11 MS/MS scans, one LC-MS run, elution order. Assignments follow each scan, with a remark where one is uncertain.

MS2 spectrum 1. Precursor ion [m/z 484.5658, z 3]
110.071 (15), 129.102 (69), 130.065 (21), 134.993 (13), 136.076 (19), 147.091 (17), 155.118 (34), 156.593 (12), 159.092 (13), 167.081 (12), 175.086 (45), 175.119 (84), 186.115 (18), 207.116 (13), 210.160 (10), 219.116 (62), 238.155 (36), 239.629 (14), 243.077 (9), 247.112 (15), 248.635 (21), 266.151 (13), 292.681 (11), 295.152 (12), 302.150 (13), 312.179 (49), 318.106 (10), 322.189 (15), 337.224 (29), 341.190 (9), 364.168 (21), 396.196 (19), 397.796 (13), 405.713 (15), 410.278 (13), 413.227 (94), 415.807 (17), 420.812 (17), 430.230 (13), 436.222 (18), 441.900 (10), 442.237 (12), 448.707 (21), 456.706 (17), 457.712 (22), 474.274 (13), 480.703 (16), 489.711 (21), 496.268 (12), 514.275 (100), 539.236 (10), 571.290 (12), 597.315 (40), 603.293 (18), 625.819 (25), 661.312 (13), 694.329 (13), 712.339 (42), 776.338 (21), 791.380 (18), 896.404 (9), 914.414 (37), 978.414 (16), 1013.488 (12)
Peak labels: y1 +R 175.119, y2 +H 312.179, y2++ 156.593, y3 +T 413.227, y3++ 207.116, y4 +T 514.275, y7 +WDM[+31.9898] 978.414, y7++ 489.711, y8++ +V 539.236, y9++ +K 603.293, b2 +M[+15.9949]V 247.112, b4 +KV 474.274, y2-NH3 295.152, y3-NH3 396.196, y4-H2O 496.268, y4-H2O++ 248.635, y7-H2O++ 480.703, b4-CH4SO 410.278, a2 219.116, imm H 110.071, imm W 159.092
Match: M[+15.9949]VKVWDM[+31.9898]TTHR [0.55]; M[+15.9949]VKVW[+31.9898]DMTTHR [0.30]
Positional isomers that this scan does not fully resolve.
Neutral mass: 1450.676 Da

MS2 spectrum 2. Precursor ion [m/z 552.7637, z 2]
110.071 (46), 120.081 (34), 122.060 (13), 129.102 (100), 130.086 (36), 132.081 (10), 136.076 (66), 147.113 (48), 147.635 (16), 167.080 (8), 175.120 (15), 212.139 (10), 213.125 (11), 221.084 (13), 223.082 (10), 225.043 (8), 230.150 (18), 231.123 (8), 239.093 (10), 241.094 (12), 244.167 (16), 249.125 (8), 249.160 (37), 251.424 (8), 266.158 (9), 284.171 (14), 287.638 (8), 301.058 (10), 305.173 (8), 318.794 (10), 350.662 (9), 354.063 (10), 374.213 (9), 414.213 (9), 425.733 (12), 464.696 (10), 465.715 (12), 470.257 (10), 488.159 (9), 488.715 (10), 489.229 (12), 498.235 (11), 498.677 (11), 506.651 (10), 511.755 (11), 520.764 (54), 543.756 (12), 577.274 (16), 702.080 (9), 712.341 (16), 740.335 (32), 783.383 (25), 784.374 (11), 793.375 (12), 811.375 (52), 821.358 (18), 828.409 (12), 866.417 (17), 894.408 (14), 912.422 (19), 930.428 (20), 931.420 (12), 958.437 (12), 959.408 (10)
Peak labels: y1 +K 147.113, b4 414.213, b5 +Y 577.274, b6 +Y 740.335, b7 +A 811.375, y1-H2O 129.102, y1-NH3 130.086, y2-CH4SO 230.150, b8-CH4SO 894.408, a6 712.341, a7 783.383, precursor-CH4SO++ 520.764, precursor-H2O++ 543.756, imm Y 136.076
Match: [+27.9949]-ATGRYYAM[+15.9949]K [0.80]
Neutral mass: 1103.513 Da

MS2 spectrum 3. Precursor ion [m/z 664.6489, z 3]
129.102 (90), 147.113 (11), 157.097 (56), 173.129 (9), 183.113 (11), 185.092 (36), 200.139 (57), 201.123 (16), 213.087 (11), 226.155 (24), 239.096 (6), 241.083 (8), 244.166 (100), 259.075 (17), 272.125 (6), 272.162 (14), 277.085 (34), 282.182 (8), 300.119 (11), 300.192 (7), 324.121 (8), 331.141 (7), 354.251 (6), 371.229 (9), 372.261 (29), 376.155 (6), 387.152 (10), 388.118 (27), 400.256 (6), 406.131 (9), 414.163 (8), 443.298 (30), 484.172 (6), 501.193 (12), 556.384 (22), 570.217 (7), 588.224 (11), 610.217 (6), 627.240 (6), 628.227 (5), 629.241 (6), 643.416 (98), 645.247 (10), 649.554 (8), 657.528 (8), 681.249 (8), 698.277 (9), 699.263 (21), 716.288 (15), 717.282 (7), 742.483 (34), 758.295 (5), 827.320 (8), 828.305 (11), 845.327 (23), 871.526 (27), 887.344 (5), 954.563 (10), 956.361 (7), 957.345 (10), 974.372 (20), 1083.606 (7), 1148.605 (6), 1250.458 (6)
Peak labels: y1 +K 147.113, y2 +P 244.166, y3 +K 372.261, y4 +A 443.298, y5 +L 556.384, y6 +S 643.416, y7 +V 742.483, y8 +E 871.526, b2 +SP 185.092, b3 +S 272.125, b4 +D 387.152, b5 +N 501.193, b6 +S 588.224, b7 +G 645.247, b8 +A 716.288, b9 +E 845.327, b10 +E 974.372, b12 +M[+15.9949]E 1250.458, y1-H2O 129.102, y2-H2O 226.155, y3-H2O 354.251, y9-CH4SO 954.563, y10-CH4SO 1083.606, b5-NH3 484.172, b6-H2O 570.217, b7-H2O 627.240, b7-NH3 628.227, b8-H2O 698.277, b8-NH3 699.263, b9-H2O 827.320, b9-NH3 828.305, b10-H2O 956.361, b10-NH3 957.345, a2 157.097, int SL-CO 173.129, int SL-H2O 183.113, int AK 200.139, int SL 201.123, int EM[+15.9949]-H2O 259.075, int SLA 272.162, int EM[+15.9949] 277.085, int VSL-H2O 282.182, int PSD 300.119, int VSL 300.192, int VSLA 371.229, int M[+15.9949]EV 376.155, int EEM[+15.9949]-H2O 388.118, int SLAK 400.256, int EEM[+15.9949] 406.131, int PSDN 414.163
Match: SPSDNSGAEEM[+15.9949]EVSLAKPK [0.85]; PSSDNSGAEEM[+15.9949]EVSLAKPK [0.15]
Two adjacent residues could be the other way round.
Modified residues: oxidation on M11 | Molecular formula: C81H134N22O34S | Neutral mass: 1990.925 Da | Termini: one end was not made by the enzyme

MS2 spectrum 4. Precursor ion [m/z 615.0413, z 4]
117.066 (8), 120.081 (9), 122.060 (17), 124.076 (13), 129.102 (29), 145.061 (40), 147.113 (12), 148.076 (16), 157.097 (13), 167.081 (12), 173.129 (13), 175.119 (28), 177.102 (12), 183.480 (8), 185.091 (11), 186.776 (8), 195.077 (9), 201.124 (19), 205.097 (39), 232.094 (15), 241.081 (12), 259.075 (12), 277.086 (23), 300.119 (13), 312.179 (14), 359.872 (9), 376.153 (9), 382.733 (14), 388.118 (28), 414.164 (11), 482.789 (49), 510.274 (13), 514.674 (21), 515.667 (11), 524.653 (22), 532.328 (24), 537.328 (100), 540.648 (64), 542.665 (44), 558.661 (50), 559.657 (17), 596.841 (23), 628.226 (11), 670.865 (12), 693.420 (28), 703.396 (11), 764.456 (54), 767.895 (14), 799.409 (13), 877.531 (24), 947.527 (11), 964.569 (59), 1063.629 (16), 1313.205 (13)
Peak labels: y1 +R 175.119, y2 +H 312.179, y4 +PK 537.328, y5 +K[+27.9949] 693.420, y6 +A 764.456, y6++ 382.733, y7 +L 877.531, y8 +S 964.569, y8++ 482.789, y9 +V 1063.629, y9++ 532.328, y10++ +E 596.841, y13++ +EEM[+15.9949] 799.409, b2 +SG 145.061, b3 +S 232.094, y8-NH3 947.527, b7-NH3 628.226, a2 117.066, int SP-CO 157.097, int SP-H2O 167.081, int SL-CO 173.129, int SP 185.091, int SL 201.124, int EM[+15.9949]-H2O 259.075, int EM[+15.9949] 277.086, int PSD 300.119, int M[+15.9949]EV 376.153, int PSDN 414.164
Match: SGSPSDNSGAEEM[+15.9949]EVSLAK[+27.9949]PKHR [0.90]
Modified residues: oxidation on M13 and formylation on K19 | Molecular formula: C99H161N31O40S | Neutral mass: 2456.136 Da

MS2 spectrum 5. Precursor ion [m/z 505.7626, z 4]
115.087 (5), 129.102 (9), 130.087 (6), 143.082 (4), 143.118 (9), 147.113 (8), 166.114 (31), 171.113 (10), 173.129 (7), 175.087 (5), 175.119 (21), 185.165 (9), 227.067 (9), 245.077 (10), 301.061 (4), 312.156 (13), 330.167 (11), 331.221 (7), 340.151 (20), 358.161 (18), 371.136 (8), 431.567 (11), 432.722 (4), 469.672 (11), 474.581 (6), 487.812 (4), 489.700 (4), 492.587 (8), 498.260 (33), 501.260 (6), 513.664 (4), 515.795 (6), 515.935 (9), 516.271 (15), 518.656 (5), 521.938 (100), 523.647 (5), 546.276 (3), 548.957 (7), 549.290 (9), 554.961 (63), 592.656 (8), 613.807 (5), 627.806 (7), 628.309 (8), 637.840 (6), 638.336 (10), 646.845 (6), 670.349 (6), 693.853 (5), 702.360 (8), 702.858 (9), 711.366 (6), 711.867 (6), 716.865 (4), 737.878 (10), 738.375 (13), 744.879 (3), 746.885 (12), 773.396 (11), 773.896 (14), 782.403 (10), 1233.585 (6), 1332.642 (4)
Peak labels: y1 +R 175.119, y2 +R 331.221, y2++ 166.114, y7++ 432.722, y11++ 646.845, y11+++ 431.567, y12++ +E 711.366, y12+++ 474.581, y13++ +A 746.885, y13+++ 498.260, y14++ +A 782.403, y14+++ 521.938, y15+++ +V 554.961, y16+++ +L 592.656, b2 +[+27.9949]-ES 245.077, b3 +L 358.161, y11-H2O++ 637.840, y11-NH3++ 638.336, y12-H2O++ 702.360, y12-NH3++ 702.858, y13-H2O++ 737.878, y13-NH3++ 738.375, y14-H2O++ 773.396, y14-NH3++ 773.896, b2-H2O 227.067, b3-H2O 340.151, a3 330.167, precursor-H2O++++ 501.260, int AA-CO 115.087, int AA 143.082, int VA-CO 143.118, int VA 171.113, y12++ isotope 711.867
Match: [+27.9949]-ESLVAAESGRKPYTGDRR [0.80]; ES[+27.9949]LVAAESGRKPYTGDRR [0.05]
Positional isomers that this scan does not fully resolve.
Neutral mass: 2019.021 Da

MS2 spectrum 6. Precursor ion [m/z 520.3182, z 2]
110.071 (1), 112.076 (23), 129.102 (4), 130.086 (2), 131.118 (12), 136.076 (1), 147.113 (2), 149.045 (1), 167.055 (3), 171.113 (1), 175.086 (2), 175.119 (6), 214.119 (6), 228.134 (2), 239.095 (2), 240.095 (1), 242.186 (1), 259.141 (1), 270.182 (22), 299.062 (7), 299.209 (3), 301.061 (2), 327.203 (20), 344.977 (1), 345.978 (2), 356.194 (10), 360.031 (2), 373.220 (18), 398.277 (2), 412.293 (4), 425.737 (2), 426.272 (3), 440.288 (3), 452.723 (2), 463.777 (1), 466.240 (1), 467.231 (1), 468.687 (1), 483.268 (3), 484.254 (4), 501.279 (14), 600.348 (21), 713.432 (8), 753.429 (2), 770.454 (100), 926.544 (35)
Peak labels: y1 +R 175.119, y3 +PT 373.220, y4 +Q 501.279, y5 +V 600.348, y6 +L 713.432, y7 +G 770.454, y8 +K[+27.9949] 926.544, y8++ 463.777, b2 +IK[+27.9949] 270.182, b3 +G 327.203, b4 +L 440.288, y2-NH3 259.141, y3-NH3 356.194, y4-H2O 483.268, y4-NH3 484.254, y7-NH3 753.429, a2 242.186, a3 299.209, a4 412.293, int GL 171.113, int K[+27.9949]G 214.119, int VQ 228.134, int K[+27.9949]GLV 426.272
Match: IK[+27.9949]GLVQPTR [0.90]
Modified residues: formylation on K2 | Molecular formula: C46H82N14O13 | Neutral mass: 1038.622 Da

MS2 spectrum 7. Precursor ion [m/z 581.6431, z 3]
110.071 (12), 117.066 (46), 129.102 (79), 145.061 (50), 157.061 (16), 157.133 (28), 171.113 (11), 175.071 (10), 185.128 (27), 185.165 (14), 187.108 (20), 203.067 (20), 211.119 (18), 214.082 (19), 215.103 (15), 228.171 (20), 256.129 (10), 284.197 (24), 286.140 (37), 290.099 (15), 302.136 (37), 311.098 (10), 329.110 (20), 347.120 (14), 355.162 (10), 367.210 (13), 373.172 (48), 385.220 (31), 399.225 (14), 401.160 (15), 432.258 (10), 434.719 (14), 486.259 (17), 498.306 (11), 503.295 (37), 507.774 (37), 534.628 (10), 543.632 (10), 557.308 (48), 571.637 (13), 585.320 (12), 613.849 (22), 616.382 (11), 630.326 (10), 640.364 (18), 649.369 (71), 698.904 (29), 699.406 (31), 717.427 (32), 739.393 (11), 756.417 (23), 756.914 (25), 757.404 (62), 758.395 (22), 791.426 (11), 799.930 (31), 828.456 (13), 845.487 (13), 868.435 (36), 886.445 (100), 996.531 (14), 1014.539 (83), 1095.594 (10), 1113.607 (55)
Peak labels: y11 1113.607, y11++ 557.308, y12++ +L 613.849, y15++ +PTS 756.417, b2 +SS 175.071, y11-H2O 1095.594, b2-H2O 157.061, b3-H2O 214.082, y15++ isotope 756.914
Match: SSGPTSLFAVT[+27.9949]VAPPGAR [0.30]
Neutral mass: 1741.907 Da

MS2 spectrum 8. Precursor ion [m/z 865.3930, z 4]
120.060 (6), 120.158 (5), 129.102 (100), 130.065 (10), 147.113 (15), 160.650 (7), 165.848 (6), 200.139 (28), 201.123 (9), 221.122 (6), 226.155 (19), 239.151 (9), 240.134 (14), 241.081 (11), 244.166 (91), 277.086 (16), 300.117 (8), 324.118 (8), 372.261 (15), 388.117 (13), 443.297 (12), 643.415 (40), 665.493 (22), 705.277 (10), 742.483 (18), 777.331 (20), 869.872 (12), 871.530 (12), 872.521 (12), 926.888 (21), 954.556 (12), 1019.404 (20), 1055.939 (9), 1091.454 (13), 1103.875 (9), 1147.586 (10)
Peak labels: y1 +K 147.113, y2 +P 244.166, y3 +K 372.261, y4 +A 443.297, y6 +SL 643.415, y7 +V 742.483, y8 +E 871.530, b8 1019.404, b13++ 777.331, b16++ +PSD 926.888, b19++ +NSG 1055.939, b20++ +A 1091.454, y1-H2O 129.102, y2-H2O 226.155, b2-H2O 239.151, b2-NH3 240.134, int AK 200.139, int SL 201.123, int EM[+15.9949] 277.086, int PSD 300.117
Match: KQEEEEMDFRSGSPSDNSGAEEM[+15.9949]EVSLAKPK with an M+1 precursor [0.90]
Modified residues: oxidation on M23 | Molecular formula: C141H225N39O58S2 | Neutral mass: 3457.543 Da (M+1 peak)

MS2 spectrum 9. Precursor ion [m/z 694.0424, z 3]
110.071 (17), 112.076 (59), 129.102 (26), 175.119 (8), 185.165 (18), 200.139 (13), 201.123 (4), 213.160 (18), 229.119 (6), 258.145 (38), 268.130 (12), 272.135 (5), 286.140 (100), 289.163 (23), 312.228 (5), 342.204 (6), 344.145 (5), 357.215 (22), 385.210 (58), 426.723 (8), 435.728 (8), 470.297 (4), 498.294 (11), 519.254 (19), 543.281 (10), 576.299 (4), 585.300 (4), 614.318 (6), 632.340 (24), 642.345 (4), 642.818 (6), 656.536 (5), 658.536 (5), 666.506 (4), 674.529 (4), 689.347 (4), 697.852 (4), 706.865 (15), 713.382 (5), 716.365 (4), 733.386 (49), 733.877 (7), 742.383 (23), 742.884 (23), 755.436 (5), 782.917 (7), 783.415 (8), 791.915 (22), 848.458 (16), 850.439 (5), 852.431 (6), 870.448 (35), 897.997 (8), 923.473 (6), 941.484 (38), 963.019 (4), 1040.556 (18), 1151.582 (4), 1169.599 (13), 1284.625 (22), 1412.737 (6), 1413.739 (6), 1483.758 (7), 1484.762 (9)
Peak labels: y1 +R 175.119, y2 +N 289.163, y4 +TE 519.254, y5 +L 632.340, y6 +T 733.386, y7 +H 870.448, y7++ 435.728, y8 +A 941.484, y10 +EV 1169.599, y10++ 585.300, y11 +D 1284.625, y11++ 642.818, y12++ +K 706.865, y13 +A 1483.758, y13++ 742.383, y14++ +V 791.915, y15++ +I 848.458, y16++ +V 897.997, b2 +K[+27.9949]E 286.140, b3 +V 385.210, b4 +I 498.294, b9 1040.556, y2-NH3 272.135, y6-NH3 716.365, y7-H2O 852.431, y7-H2O++ 426.723, y8-H2O 923.473, y10-H2O 1151.582, y10-H2O++ 576.299, y12-H2O++ 697.852, y13-NH3++ 733.877, y14-H2O++ 782.917, b2-H2O 268.130, a1 129.102, a2 258.145, a3 357.215, a4 470.297, int VI-CO 185.165, int AK 200.139, int EV-CO 201.123, int VI 213.160, int EV 229.119, int VIV 312.228, int EVI 342.204, int DEV 344.145, imm H 110.071, y13++ isotope 742.884, y14-H2O++ isotope 783.415, y13 isotope 1484.762
Match: K[+27.9949]EVIVAKDEVAHTLTENR [0.75]; [+27.9949]-KEVIVAKDEVAHTLTENR [0.15]
Positional isomers that this scan does not fully resolve.
Neutral mass: 2079.105 Da

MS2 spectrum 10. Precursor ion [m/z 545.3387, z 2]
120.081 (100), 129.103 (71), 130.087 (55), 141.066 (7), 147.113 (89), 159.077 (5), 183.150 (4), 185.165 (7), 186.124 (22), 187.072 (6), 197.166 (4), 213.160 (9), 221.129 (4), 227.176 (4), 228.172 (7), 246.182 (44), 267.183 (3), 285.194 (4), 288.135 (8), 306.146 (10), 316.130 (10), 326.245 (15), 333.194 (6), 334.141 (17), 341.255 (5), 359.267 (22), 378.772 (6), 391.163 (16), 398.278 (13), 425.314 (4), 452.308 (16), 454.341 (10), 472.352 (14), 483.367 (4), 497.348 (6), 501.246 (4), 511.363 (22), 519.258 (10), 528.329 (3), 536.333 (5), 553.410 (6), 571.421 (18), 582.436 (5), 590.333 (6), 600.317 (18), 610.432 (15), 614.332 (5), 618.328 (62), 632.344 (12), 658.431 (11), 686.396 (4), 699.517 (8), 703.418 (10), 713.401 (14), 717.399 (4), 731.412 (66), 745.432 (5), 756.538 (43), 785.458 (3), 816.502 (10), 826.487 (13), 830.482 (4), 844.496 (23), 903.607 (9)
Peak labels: y1 +K 147.113, y2 +V 246.182, y3 +L 359.267, y4 +I 472.352, y5 +V 571.421, y6 +K 699.517, y7 +G 756.538, y7++ 378.772, y8 +F 903.607, y8++ 452.308, b2 +[+27.9949]-GT 187.072, b3 +F 334.141, b4 +G 391.163, b5 +K 519.258, b6 +V 618.328, b7 +I 731.412, b8 +L 844.496, y1-H2O 129.103, y1-NH3 130.087, y2-H2O 228.172, y3-H2O 341.255, y4-H2O 454.341, b3-H2O 316.130, b5-H2O 501.246, b6-H2O 600.317, b7-H2O 713.401, b8-H2O 826.487, a2 159.077, a3 306.146, a6 590.333, a7 703.418, a8 816.502, precursor-H2O++ 536.333, int VI-CO 185.165, int GK 186.124, int VI 213.160, int IL 227.176, int GKV 285.194, int VIL 326.245, int FGK 333.194, int GKVI 398.278, int VILV 425.314, imm F 120.081
Match: [+27.9949]-GTFGKVILVK [0.90]
Modified residues: formylation on the N-terminus | Molecular formula: C52H88N12O13 | Neutral mass: 1088.663 Da

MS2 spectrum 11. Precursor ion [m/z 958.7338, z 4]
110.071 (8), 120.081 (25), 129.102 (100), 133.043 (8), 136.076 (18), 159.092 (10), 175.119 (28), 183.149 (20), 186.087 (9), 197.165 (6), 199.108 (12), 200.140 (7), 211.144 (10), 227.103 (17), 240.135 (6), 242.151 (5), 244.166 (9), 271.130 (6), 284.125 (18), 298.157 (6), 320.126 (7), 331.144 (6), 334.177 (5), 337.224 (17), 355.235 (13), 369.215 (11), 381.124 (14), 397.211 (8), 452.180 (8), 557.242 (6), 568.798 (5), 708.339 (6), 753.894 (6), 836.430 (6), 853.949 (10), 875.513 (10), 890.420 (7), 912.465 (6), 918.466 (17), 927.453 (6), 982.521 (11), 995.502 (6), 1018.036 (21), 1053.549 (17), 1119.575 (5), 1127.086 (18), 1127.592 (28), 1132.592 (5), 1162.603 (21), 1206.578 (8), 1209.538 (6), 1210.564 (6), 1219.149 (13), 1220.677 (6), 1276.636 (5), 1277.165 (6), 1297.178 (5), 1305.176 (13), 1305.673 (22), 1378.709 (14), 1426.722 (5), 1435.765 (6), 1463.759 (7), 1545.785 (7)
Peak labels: y1 +R 175.119, y6 708.339, y7 +K 836.430, y10++ +SGR 568.798, y14++ 753.894, y16++ +SL 853.949, y17++ +E 918.466, y18++ +K 982.521, y19++ +A 1018.036, y20++ +A 1053.549, y21++ +F 1127.086, y22++ +A 1162.603, y23++ +L 1219.149, y24++ +D 1276.636, y25++ +G 1305.176, y26++ +F 1378.709, y28++ +GL 1463.759, b2 +AN 186.087, y10-NH3 1119.575, y27-NH3++ 1426.722, b5-NH3 452.180, int VAA 242.151, int PEG 284.125, int FGD 320.126, int GLC[+57.0215] 331.144, int YGL 334.177, int LVAA 355.235, int C[+57.0215]YG 381.124, int PEGL 397.211, int PEGLC[+57.0215] 557.242, imm F 120.081, imm C(cam) 133.043, imm Y 136.076, y21++ isotope 1127.592, y25++ isotope 1305.673
Match: ANPEGLC[+57.0215]YGLFGDLAFAAKESLVAAESGRKPYTGDR with an M+1 precursor [0.95]
Modified residues: carbamidomethylation on C7 | Molecular formula: C169H260N46O54S | Neutral mass: 3830.906 Da (M+1 peak)

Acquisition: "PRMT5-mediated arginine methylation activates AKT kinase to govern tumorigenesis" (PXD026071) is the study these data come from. The biological source of the sample is Homo sapiens. Sample details: strain: HEK293T; material: cells; genotype: HA-AKT1 overexpression; time: 48 h post transfection; extract: HA immunoprecipitation, AKT1 gel band. Digestion protease: trypsin. These are HCD spectra acquired on Orbitrap Fusion Lumos.